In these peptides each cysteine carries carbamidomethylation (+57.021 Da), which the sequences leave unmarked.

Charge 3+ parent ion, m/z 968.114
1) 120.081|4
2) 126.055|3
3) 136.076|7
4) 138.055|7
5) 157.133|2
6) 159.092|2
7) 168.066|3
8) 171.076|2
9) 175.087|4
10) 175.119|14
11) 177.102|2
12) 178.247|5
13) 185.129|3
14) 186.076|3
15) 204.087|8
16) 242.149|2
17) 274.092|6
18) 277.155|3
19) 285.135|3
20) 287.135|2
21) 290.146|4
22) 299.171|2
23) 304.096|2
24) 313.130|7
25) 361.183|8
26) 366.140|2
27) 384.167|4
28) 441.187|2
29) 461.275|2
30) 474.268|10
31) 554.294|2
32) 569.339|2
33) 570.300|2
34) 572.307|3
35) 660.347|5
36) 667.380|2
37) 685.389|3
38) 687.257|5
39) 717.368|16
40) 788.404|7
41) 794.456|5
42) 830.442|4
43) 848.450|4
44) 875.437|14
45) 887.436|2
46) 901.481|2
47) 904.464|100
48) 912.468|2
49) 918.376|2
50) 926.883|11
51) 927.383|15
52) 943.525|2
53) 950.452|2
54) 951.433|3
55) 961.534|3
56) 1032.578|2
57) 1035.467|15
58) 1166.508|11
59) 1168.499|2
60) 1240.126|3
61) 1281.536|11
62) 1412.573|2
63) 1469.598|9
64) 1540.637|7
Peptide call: LATTGQLYLAW[Oxidation]QAGMDMCSAGWLADR
Estimated probability: 0.95
Modified residues: oxidation on W11; Molecular formula: C126H192N34O39S3; Explained intensity: 51%; Backbone bonds with an ion: 20 of 25; Protein: Aggrecan core protein (ACAN, P16112); Protein positions: 280-305; Measured neutral mass: 2901.320 Da; Order not shown by the fragments: L1-A2, T3-Q6, W11-Q12
Fragment ions: y1 175.119, y2 290.146, y3 361.183, y4 474.268, y5 660.347, y6 717.368, y7 788.404, y8 875.437, y9 1035.467, y10 1166.508, y11 1281.536, y12 1412.573, y13 1469.598, y14 1540.637, b2 185.129, b6 572.307, b7 685.389, b8 848.450, b9 961.534, b10 1032.578, y16-H2O++ 926.883, y16-NH3++ 927.383, b6-H2O 554.294, b7-H2O 667.380, b8-H2O 830.442, b9-H2O 943.525, a2 157.133, internal QL 242.149, internal LY 277.155, internal TGQ 287.135, internal GQL 299.171, internal GMD 304.096, internal LYLA 461.275, imm(Y) 136.076, imm(W) 159.092

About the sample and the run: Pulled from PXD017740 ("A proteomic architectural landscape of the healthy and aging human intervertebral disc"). Sample origin: Homo sapiens. The sample: material: intervertebral disc; extract: 4M guanidine hydrochloride extract, tryptic peptides; fraction: high pH reversed-phase fraction 2. Digestion enzyme: trypsin. Spectra were acquired by HCD fragmentation; the instrument was Orbitrap Fusion Lumos.